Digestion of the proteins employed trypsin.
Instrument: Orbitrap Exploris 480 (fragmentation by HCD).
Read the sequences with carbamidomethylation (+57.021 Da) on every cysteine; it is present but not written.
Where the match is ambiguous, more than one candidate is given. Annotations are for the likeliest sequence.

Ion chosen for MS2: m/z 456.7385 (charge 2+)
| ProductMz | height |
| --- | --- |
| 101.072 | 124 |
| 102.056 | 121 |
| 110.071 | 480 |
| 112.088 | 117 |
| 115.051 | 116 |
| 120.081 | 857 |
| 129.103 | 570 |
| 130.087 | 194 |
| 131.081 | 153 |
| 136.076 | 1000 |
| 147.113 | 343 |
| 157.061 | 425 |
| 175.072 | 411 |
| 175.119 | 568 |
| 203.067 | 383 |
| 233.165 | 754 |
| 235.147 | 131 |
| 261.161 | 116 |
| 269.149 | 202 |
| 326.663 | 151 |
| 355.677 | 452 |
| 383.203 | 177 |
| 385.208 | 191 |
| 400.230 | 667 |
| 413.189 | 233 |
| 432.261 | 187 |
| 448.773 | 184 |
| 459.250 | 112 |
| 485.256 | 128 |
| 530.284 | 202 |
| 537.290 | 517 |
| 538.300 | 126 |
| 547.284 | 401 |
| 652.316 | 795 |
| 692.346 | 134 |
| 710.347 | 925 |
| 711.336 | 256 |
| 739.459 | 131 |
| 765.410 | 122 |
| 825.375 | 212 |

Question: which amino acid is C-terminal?
R = arginine.

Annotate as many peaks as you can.
175.12	y_1 +R
400.23	y_3 +PQ
537.29	y_4 +H
269.15	y_4(2+)
652.32	y_5 +D
326.66	y_5(2+)
765.41	y_6 +I
383.20	y_6(2+)
261.16	b_2 +FI
233.17	a_2
101.07	imm. Q
110.07	imm. H
112.09	imm. R-NH3
120.08	imm. F

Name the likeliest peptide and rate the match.
FIDHPQR (near certain)

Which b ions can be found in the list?
b2.